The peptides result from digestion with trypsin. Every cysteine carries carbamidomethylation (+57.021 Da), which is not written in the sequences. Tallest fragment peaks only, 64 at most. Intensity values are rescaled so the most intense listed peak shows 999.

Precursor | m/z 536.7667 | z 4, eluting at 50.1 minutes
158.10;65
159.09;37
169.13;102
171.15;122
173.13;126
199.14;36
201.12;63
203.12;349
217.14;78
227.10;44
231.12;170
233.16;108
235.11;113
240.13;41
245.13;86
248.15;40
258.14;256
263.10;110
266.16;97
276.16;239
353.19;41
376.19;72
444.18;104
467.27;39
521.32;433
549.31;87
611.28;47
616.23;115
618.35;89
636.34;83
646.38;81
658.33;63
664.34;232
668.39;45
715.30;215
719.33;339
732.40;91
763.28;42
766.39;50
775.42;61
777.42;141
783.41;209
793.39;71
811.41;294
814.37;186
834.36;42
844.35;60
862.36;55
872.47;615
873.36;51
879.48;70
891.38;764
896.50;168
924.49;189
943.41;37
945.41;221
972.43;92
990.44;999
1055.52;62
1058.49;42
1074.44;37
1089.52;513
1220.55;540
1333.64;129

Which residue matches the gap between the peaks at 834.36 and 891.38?
Gap 57.02: glycine (G), residue mass 57.02.

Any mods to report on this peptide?
None to report.

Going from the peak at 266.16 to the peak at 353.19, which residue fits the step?
With a residue mass of 87.03, serine (S) matches the gap of 87.03.

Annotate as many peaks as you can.
171.15 int. VV-CO
199.14 int. VV
203.12 int. MV-CO
217.14 int. LM-CO
231.12 int. MV
235.11 int. DF-CO
245.13 int. LM
248.15 b2-H2O
258.14 y2-H2O
263.10 int. DF
266.16 b2
276.16 y2
353.19 b3
376.19 int. DFL
444.18 int. DGRD
521.32 a5
549.31 b5
636.34 a6
664.34 b6
719.33 y6
783.41 a7
793.39 b7-H2O
811.41 b7
834.36 y7
891.38 y8
896.50 a8
924.49 b8
972.43 y9-H2O
990.44 y9
1089.52 y10
1220.55 y11
1333.64 y12

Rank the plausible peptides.
HKSPVDFLMVVGDGRDDEK
Posterior probability: 0.99

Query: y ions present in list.
y2, y6, y7, y8, y9, y10, y11 and y12.